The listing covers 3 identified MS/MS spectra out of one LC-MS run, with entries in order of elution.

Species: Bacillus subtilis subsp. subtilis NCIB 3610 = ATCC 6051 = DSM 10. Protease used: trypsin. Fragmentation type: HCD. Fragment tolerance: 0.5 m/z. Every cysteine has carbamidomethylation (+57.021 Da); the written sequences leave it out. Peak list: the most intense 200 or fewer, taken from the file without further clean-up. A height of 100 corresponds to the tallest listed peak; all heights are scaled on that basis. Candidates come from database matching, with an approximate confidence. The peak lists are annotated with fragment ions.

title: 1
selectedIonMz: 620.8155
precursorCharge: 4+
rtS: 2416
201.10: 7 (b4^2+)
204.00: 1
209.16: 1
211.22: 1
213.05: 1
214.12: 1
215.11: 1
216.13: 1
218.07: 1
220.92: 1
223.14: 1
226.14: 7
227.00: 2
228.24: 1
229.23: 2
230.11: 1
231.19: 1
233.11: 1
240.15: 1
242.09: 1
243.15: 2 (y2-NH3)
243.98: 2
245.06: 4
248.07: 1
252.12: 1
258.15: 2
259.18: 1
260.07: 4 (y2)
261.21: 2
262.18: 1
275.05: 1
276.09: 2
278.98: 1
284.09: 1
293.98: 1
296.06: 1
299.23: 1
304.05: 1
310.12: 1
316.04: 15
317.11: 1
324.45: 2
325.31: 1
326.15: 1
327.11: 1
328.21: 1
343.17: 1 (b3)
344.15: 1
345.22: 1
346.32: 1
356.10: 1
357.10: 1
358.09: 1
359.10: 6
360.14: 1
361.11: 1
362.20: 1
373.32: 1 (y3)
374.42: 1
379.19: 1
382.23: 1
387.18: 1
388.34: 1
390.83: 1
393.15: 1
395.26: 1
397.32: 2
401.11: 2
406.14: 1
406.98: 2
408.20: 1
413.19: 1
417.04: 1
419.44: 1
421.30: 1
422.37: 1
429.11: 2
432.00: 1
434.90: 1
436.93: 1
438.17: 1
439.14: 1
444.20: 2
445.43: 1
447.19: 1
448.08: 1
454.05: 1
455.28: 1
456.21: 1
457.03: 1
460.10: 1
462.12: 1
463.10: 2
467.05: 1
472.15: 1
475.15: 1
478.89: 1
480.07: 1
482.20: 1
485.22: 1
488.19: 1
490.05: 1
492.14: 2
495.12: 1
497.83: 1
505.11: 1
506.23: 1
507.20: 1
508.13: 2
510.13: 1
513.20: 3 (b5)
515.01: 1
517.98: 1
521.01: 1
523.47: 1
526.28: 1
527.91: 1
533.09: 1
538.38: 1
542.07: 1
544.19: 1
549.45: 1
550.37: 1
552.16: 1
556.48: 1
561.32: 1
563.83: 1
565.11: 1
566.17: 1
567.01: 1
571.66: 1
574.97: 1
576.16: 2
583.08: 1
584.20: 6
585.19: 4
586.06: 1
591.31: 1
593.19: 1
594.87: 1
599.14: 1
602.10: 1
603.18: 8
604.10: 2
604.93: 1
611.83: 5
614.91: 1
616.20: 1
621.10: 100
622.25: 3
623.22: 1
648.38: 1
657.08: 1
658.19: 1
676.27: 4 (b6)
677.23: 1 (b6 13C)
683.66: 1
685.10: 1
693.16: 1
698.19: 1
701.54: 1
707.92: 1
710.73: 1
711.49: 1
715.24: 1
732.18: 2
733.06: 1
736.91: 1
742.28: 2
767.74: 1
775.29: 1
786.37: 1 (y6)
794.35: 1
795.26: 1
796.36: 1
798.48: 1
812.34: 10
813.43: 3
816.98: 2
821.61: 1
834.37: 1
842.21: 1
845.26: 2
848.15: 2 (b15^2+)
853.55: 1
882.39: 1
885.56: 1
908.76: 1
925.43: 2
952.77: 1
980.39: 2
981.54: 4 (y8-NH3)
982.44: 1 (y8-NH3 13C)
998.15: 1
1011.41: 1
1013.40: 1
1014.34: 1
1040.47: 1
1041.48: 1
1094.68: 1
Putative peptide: ARDGLYVNGM[Oxidation]HHDLVYYSLLK - 98%
Modified residues: oxidation on M10

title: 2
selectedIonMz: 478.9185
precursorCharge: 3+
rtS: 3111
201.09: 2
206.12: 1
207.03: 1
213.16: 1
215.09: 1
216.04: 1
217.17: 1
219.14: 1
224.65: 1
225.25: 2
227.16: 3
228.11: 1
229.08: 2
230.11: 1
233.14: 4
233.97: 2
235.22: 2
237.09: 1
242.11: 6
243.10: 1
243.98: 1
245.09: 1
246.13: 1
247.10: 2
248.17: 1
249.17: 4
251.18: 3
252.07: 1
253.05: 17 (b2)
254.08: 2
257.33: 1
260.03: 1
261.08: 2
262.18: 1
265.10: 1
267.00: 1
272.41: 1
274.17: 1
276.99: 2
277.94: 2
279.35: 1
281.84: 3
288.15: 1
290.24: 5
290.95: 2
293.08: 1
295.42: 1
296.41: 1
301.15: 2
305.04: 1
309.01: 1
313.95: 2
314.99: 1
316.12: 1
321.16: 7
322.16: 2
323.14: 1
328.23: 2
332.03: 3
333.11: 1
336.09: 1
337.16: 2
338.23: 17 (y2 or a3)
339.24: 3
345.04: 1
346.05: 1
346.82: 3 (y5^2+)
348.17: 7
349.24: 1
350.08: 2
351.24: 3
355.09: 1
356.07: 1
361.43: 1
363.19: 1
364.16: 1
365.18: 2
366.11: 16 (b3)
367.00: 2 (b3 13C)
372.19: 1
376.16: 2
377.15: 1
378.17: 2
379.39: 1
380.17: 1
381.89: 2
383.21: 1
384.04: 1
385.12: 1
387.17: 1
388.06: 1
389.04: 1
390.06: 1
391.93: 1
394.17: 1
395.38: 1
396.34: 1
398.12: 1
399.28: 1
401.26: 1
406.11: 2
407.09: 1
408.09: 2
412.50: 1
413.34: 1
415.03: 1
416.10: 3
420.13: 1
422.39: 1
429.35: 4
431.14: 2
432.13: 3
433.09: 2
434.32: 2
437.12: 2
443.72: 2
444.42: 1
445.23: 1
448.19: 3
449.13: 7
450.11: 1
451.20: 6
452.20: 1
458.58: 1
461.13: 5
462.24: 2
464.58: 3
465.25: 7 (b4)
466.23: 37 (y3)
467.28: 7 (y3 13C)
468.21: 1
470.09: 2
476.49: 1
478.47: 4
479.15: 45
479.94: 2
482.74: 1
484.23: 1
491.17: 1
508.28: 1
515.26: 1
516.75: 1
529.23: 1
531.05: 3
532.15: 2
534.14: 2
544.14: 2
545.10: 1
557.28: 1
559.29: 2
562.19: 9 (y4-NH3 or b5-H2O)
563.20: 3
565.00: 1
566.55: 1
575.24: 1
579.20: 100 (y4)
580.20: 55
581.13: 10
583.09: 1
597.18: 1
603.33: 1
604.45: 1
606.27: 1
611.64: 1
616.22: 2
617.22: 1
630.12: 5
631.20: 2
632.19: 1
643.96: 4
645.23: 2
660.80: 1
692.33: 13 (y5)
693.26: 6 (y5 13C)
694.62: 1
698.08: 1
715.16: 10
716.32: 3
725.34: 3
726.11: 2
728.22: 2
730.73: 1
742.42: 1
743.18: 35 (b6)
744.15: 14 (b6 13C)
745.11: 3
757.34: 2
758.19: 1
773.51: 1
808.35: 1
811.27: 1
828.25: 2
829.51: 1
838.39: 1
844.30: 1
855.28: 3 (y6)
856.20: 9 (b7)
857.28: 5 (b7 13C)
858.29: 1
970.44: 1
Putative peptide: HDIVDYILQYR - 99%
Modified residues: none

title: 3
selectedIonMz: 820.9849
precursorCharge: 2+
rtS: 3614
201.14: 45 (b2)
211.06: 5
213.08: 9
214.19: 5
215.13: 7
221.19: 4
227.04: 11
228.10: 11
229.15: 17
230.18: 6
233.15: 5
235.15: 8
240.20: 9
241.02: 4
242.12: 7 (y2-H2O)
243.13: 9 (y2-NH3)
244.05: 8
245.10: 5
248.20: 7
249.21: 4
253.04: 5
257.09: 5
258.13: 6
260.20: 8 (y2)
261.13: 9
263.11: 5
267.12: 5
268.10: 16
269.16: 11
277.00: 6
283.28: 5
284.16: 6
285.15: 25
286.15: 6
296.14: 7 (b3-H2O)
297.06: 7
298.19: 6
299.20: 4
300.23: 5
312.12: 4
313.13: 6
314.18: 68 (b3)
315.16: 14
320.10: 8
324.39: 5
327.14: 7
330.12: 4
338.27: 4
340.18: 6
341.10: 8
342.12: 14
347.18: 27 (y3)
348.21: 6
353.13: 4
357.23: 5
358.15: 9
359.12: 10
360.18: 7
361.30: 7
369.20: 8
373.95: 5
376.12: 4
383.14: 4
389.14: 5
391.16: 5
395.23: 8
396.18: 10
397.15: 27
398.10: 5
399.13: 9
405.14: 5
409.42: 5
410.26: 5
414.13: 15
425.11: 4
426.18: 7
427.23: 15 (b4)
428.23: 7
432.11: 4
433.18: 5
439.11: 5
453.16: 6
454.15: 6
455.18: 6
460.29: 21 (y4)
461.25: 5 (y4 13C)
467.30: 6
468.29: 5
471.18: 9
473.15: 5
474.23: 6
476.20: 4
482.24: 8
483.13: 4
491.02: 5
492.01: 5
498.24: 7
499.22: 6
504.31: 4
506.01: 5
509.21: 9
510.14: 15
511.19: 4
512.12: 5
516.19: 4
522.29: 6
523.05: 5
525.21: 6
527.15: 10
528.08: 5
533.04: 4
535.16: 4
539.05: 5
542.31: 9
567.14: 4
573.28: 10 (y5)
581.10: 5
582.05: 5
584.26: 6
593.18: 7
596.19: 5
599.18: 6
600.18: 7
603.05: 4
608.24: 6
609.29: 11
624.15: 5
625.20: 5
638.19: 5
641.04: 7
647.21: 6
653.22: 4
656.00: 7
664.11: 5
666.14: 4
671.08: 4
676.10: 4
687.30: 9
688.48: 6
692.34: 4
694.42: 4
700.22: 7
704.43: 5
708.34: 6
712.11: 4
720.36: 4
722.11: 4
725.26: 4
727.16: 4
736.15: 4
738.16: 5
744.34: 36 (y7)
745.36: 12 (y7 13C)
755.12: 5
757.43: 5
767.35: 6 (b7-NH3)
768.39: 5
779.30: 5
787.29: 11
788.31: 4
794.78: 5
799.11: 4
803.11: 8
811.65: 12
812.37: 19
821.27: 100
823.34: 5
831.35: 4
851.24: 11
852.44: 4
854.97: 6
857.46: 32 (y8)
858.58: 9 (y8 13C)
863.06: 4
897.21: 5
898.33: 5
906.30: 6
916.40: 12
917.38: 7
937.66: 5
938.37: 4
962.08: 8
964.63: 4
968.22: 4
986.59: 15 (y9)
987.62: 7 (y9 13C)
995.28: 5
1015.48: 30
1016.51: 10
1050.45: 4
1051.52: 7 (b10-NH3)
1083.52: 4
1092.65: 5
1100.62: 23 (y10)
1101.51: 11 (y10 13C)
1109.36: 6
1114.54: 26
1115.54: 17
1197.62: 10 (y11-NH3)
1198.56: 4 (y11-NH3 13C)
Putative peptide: SLIINNELGNILSIK - 99%
Modified residues: none